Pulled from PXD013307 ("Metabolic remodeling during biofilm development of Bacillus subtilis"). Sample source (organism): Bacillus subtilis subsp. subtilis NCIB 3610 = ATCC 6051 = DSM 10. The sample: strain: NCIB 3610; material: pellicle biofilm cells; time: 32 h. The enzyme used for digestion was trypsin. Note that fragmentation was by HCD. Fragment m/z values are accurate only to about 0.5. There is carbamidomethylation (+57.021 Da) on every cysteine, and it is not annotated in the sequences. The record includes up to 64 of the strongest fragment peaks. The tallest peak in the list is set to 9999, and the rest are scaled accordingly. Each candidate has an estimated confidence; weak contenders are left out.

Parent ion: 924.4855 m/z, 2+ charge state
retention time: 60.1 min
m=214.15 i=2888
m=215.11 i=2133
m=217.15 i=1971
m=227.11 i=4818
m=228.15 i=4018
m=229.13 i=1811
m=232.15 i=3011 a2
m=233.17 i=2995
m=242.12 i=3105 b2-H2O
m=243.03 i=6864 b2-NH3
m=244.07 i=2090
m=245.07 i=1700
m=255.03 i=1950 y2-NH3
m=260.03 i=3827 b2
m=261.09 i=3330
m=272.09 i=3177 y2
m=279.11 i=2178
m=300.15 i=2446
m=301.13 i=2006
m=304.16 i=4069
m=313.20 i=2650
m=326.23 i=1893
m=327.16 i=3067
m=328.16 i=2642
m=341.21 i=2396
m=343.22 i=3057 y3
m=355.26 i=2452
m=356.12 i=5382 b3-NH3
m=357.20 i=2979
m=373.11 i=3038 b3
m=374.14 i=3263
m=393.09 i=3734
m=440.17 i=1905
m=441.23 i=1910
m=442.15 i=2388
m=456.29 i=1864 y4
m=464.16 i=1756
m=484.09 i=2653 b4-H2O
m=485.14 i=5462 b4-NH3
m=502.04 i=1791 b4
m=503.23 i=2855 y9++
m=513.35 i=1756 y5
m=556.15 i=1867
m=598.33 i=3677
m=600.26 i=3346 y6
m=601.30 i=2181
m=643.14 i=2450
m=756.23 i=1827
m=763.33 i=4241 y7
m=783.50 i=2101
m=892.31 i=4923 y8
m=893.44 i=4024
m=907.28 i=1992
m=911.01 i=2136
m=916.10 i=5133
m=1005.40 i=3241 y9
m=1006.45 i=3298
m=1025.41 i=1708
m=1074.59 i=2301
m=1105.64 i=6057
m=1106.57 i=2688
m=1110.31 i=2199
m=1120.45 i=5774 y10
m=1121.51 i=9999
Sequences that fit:
1. QMLELLDIEYSGLAPR | 0.99
Calculated mass: 1846.9499 Da | Mass error: +3.5 ppm | Intensity explained: 36% | Backbone bonds with an ion: 12 of 15 | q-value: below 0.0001